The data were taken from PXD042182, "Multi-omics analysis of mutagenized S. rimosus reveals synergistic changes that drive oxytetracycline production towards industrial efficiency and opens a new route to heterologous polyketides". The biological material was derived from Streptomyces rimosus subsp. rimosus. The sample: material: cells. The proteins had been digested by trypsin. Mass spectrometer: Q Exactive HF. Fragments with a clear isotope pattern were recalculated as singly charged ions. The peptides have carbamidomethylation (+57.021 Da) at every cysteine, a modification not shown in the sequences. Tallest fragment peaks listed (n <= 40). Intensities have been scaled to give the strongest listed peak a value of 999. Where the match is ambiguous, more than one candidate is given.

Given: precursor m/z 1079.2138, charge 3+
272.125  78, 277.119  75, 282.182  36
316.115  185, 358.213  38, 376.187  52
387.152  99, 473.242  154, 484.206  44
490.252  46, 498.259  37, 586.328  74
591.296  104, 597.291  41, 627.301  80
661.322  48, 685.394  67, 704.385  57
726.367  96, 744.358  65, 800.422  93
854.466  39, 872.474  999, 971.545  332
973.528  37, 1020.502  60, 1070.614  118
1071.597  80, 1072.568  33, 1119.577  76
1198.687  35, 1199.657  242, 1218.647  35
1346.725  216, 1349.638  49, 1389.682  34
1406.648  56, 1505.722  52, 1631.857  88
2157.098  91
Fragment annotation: int(AEA) at 272.13, int(FE) at 277.12, int(API) at 282.18, b3 at 316.12, int(PIF) at 358.21, int(IFD) at 376.19, b4 at 387.15, int(PIFD) at 473.24, b5 at 484.21, y4 at 490.25, int(PALTD) at 498.26, int(PIFDL) at 586.33, y5 at 591.30, b6 at 597.29, int(PALTDE) at 627.30, int(PIFDLV) at 685.39, y6 at 704.39, b7 at 744.36, y8-18 at 854.47, y8 at 872.47, y9 at 971.55, y10 at 1070.61, y11 at 1199.66, y12 at 1346.73, b12 at 1349.64, b13 at 1406.65, b14 at 1505.72, y15 at 1631.86
What it could be:
1. DAEAPIFDLVDYGVVGDLFEVVPALTDEVK (confidence 99%)
Calculated mass: 3234.6224 Da
Precursor mass error: -0.9 ppm
Intensity explained: 83%
Backbone bonds with an ion: 17 of 29
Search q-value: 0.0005
Protein: Acryloyl-CoA reductase electron transfer subunit beta (acrA, A0ABY3ZAH2)
Measured neutral mass: 3234.620 Da